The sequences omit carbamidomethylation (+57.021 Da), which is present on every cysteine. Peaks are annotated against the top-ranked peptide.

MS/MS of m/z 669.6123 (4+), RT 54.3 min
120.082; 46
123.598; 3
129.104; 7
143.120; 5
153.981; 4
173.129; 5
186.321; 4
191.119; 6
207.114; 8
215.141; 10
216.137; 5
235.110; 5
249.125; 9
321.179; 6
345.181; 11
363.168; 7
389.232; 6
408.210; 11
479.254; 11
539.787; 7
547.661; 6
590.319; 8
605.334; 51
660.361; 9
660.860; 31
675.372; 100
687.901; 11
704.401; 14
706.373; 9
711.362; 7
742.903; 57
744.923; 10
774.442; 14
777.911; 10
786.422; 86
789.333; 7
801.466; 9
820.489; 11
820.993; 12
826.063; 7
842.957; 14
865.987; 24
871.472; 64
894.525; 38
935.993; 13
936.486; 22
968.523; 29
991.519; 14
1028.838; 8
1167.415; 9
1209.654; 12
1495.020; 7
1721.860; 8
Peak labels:
  120.08 immonium F
  129.10 y1-H2O
  207.11 int SF-CO
  216.14 b2
  235.11 int SF
  321.18 y3
  345.18 b3
  363.17 int SFQ
  408.21 y4
  479.25 y5
  539.79 y11-H2O(2+)
  605.33 b5
  660.36 y13-H2O(2+)
  660.86 y13-NH3(2+)
  675.37 y7
  704.40 b6
  742.90 y14(2+)
  774.44 y8
  777.91 y15-NH3(2+)
  786.42 y15(2+)
  842.96 y16(2+)
  871.47 y17(2+)
  935.99 y18(2+)
  936.49 y18(2+) 13C
  968.52 y10
  991.52 b9
  1209.65 y12
Candidate peptides: {"SKEIFVTEGLSFQLQGHVPVASSSK": "99%"}
Modifications: none
Formula: C120H191N31O38
Theoretical neutral mass: 2674.3966 Da
Matched intensity: 73%
Cleavages seen: 16 of 24
Protein's organism: Homo sapiens
Observed mass: 2674.420 Da

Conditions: The sample material stems from Homo sapiens. The peptides come from proteins digested with trypsin. Fragment ions were generated by HCD.